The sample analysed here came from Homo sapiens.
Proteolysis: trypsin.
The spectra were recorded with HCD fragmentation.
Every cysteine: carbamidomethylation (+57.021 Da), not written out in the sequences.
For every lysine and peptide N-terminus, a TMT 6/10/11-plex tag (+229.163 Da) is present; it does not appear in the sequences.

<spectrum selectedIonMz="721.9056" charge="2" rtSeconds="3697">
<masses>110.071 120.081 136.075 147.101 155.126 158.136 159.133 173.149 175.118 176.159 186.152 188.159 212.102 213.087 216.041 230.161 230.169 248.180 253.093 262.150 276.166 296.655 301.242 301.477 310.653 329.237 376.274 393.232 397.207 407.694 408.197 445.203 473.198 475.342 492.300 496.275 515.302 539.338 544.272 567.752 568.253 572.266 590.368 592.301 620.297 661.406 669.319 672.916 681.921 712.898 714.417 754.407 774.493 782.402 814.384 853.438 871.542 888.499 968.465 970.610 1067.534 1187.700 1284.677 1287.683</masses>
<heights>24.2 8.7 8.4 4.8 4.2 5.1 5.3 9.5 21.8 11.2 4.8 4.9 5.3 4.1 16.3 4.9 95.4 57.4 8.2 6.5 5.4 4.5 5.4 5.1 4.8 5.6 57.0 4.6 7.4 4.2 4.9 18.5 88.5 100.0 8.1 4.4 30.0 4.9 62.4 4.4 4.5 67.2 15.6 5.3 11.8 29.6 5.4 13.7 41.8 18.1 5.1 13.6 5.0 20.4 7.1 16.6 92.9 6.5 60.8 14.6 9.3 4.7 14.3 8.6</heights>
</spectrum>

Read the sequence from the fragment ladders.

Precursor record: m/z 721.9056 | charge 2+ | neutral mass 1441.797 Da.

y series, read from the C-terminus, beginning at water plus a proton (19.018):
y1 376.274: +357.256 = K(+229.16)
y2 475.342: +99.068 = V
y3 590.368: +115.026 = D
y4 661.406: +71.038 = A
y5 774.493: +113.087 = L/I
y6 871.542: +97.049 = P
y7 970.610: +99.068 = V
What is left from the last y ion to MH+: 472.19 = Y(+79.97) with the terminal +229.16

Starting from a proton (1.007), the b series reads from the N-terminus:
b1 473.198: +472.191 = Y(+79.97) with the terminal +229.16
b2 572.266: +99.068 = V
b3 669.319: +97.053 = P
b4 782.402: +113.083 = L/I
b5 853.438: +71.036 = A
b6 968.465: +115.027 = D
b7 1067.534: +99.069 = V
(MH+ - H2O) less the final b ion: 357.26 = K(+229.16)

Peptide match Y(+79.97)VPLADVK; calc. mass 1441.799 Da. Caveat: nothing in these steps tells L from I.

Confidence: 0.99
Matched peaks: 376.274 y_1; 475.342 y_2; 590.368 y_3; 661.406 y_4; 774.493 y_5; 871.542 y_6; 970.610 y_7; 473.198 b_1; 572.266 b_2; 669.319 b_3; 782.402 b_4; 853.438 b_5; 968.465 b_6; 1067.534 b_7; 445.203 a_1; 544.272 a_2; 754.407 a_4; 672.916 prec-H3PO4 2+; 712.898 prec-H2O 2+; 397.207 int. PLAD; 496.275 int. PLADV; 136.075 Imm-Y; 216.041 Imm-Y(ph); 230.169 tag ion